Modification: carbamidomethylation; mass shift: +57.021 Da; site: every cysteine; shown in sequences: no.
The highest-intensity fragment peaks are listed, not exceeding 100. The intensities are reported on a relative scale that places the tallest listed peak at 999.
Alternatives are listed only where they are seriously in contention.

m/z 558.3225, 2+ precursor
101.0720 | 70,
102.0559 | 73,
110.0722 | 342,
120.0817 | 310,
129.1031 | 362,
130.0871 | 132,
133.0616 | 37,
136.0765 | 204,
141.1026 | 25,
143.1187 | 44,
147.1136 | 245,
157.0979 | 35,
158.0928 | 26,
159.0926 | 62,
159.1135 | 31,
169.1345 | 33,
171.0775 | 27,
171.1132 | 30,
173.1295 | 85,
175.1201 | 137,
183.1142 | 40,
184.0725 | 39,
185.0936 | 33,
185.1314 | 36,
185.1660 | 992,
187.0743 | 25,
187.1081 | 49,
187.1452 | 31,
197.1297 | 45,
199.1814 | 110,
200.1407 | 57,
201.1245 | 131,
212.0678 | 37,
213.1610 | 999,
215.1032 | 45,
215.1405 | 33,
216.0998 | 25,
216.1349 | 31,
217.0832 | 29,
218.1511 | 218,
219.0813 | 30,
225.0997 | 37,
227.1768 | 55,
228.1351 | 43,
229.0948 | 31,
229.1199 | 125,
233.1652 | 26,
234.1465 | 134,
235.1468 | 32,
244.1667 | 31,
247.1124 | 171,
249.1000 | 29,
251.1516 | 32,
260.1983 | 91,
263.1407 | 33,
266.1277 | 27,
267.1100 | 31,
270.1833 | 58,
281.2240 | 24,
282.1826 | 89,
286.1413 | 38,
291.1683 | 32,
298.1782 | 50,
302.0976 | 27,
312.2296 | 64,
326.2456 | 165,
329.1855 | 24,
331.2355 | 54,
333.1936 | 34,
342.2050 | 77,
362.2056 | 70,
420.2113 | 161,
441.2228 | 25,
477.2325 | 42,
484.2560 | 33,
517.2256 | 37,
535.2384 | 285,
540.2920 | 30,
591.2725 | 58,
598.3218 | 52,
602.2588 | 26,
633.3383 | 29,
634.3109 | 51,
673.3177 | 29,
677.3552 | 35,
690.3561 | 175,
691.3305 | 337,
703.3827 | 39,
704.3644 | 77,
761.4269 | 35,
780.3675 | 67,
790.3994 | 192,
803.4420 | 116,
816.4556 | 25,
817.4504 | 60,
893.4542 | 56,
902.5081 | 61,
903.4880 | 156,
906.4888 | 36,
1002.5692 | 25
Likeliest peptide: IVIVGVN[+0.9840]GESK - confident, 99%
PTMs: deamidation on N7 | Bonds covered: 8 of 10 | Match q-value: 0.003 | Taxon: Candida albicans | Neutral mass: 1114.630 Da
Fragment ions:
102.0559 imm. E
129.1031 y1-H2O
130.0871 y1-NH3
147.1136 y1
157.0979 VG internal
185.1660 a2
187.0743 GE internal
187.1081 VN[+0.9840]-CO internal
213.1610 b2
215.1032 VN[+0.9840] internal
216.1349 y2-H2O
217.0832 ES internal
234.1465 y2
270.1833 IVG internal
302.0976 N[+0.9840]GE internal
312.2296 VIV internal
326.2456 b3
420.2113 y4
517.2256 y5-H2O
535.2384 y5
634.3109 y6
673.3177 y7-H2O
691.3305 y7
790.3994 y8
903.4880 y9

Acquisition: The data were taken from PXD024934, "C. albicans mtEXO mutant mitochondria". This one is from Candida albicans. Conditions of this sample: material: isolated mitochondria; extract: FASP trypsin digest. Proteins were cut into peptides with trypsin. The spectra come from LTQ Orbitrap Elite, and fragmentation was by HCD.